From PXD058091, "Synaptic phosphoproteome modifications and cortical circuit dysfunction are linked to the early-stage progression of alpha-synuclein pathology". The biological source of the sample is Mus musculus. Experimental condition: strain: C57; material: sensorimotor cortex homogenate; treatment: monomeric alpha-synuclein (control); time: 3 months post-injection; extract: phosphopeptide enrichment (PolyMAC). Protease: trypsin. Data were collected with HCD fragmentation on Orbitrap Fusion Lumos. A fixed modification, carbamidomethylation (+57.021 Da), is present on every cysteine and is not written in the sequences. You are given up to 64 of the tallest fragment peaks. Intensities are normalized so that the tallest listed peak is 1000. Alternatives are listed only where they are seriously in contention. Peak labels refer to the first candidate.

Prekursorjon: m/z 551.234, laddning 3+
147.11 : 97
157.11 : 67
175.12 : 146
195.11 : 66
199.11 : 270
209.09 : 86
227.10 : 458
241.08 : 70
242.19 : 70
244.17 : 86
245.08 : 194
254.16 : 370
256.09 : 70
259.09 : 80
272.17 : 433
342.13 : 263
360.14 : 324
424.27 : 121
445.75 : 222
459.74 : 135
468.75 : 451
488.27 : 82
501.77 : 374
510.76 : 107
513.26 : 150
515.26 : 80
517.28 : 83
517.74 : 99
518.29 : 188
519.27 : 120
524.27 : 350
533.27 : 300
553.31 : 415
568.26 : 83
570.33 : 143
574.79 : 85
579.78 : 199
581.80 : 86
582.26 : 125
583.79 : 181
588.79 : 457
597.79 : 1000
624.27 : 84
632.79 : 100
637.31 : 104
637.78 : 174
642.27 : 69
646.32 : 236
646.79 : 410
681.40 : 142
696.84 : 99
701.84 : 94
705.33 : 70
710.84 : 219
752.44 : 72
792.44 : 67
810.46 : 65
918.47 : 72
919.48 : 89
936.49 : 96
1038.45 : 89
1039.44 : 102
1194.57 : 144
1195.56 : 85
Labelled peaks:
int EP-CO 199.11
int EP-H2O 209.09
int EP 227.10
int EE-H2O 241.08
y2-H2O 245.08
b2 254.16
int EE 259.09
y3-H2O 342.13
y3 360.14
b4 424.27
b9-H3PO4^2 468.75
b9^2 517.74
b10-H3PO4^2 533.27
b5 553.31
b10^2 582.26
b11-H3PO4^2 597.79
b11-H2O^2 637.78
b12-H3PO4^2 646.32
b11^2 646.79
b6 681.40
b13-H3PO4^2 710.84
b7 752.44
b9-H3PO4 936.49
b11-H3PO4 1194.57
Matches:
#1 RPGLEKAS[+79.9663]DEEPED [99%]
Bond coverage: 8 of 13
Taxon: Mus musculus
Measured neutral mass: 1650.680 Da
Order not shown by the fragments: R1-P2, G3-L4, S8-D9, P12-D14